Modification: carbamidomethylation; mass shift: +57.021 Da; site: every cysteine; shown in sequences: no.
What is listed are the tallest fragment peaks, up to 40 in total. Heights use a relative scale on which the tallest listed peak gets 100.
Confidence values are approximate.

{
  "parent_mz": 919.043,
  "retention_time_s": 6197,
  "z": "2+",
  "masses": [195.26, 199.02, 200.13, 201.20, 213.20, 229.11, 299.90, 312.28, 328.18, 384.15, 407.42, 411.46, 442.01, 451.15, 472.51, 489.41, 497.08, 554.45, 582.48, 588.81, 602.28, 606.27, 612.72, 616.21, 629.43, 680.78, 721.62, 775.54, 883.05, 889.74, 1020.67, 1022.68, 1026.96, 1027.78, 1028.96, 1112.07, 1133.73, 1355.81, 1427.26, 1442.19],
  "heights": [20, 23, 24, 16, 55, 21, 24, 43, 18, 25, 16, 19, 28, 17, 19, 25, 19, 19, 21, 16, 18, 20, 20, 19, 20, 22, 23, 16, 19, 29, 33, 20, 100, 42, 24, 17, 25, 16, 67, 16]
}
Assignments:
1026.96: y9
1427.26: y13
213.20: b2 +VL
312.28: b3 +V
411.46: b4 +V
195.26: b2-18
1027.78: y9 isotope
Interpretation: VLVVTADIPLVTAEQLR
How sure: 90%
Modified residues: none
Monoisotopic mass: 1836.0720 Da
Matched intensity: 33%
Backbone bonds with an ion: 4 of 16
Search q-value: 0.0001
Source protein: MobA-like NTP transferase domain-containing protein (DR_2329, Q9RS00)
Residues: 177-193
Protein's organism: Deinococcus radiodurans
Measured neutral mass: 1836.071 Da
Order not shown by the fragments: V1-L2, T5-I8, P9-R17

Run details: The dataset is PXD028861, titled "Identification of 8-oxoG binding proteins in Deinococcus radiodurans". The analysed material came from Deinococcus radiodurans R1 = ATCC 13939 = DSM 20539. Digestion was done with trypsin. The data were collected using HCD fragmentation. The fragment scans are low resolution (about ±0.5 m/z).